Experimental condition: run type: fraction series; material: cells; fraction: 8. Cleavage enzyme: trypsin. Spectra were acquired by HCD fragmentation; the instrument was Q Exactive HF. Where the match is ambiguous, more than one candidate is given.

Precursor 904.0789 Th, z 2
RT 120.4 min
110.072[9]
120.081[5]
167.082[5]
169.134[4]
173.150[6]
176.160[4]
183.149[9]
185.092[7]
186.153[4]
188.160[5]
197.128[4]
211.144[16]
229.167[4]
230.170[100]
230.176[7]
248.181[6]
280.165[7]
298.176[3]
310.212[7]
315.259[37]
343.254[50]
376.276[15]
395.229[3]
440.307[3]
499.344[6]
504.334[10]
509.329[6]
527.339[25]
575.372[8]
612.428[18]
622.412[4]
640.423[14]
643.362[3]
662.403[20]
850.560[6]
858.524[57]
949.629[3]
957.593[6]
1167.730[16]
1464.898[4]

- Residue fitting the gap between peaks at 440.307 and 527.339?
  The gap equals 87.032 and corresponds to serine (S), which has a residue mass of 87.032.

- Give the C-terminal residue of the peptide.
  Lysine, i.e. K.

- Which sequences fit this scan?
  (tmt)-LPSIPLVPVSAQK(tmt)
Confidence: 99%

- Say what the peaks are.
  int(PS-H2O)	167.082
int(VP-CO)	169.134
int(IP-CO)	183.149
int(PS)	185.092
int(VP)	197.128
int(IP)	211.144
tag ion	230.170
int(PSI-H2O)	280.165
int(PSI)	298.176
int(PLV)	310.212
a1+	315.259
b1+	343.254
y1+	376.276
int(PSIP)	395.229
b2+	440.307
a3+	499.344
y2+	504.334
b3-H2O+	509.329
b3+	527.339
y3+	575.372
a4+	612.428
b4-H2O+	622.412
b4+	640.423
y4+	662.403
b6+	850.560
y6+	858.524
b7+	949.629
y7+	957.593
y9+	1167.730
y12+	1464.898